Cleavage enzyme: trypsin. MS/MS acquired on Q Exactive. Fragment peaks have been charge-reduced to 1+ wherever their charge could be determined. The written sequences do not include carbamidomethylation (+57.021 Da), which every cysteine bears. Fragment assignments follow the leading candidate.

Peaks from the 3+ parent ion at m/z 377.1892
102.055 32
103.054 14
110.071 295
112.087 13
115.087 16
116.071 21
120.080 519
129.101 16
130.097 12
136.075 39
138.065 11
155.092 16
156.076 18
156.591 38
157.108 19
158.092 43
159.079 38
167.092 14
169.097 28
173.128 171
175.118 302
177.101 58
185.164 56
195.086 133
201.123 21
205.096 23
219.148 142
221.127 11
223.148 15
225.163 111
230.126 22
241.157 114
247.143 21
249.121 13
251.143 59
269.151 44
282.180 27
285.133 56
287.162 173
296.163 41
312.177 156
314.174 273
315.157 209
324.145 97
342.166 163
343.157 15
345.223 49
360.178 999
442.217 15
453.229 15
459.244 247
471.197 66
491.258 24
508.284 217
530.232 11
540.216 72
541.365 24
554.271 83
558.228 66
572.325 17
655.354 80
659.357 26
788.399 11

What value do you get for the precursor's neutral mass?
Multiplying (m/z − 1.00728) by 3 gives a neutral mass of 1128.546 Da.

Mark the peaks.
120.08 is imm(F); 175.12 is y1; 110.07 is imm(H); 459.24 is y3; 312.18 is y2; 195.09 is b2; 324.15 is b3-H2O; 540.22 is b5-H2O; 558.23 is b5; 471.20 is b4; 158.09 is y1-NH3; 156.59 is y2²⁺; 102.06 is imm(E); 659.36 is y5; 230.13 is y3²⁺; 157.11 is y1-H2O; 572.33 is y4; 442.22 is y3-NH3; 167.09 is a2; 112.09 is imm(R-NH3); 530.23 is a5; 788.40 is y6

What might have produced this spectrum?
{"HGFESLFHR": "99%"}

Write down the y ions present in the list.
y1, y2, y3, y4, y5 and y6.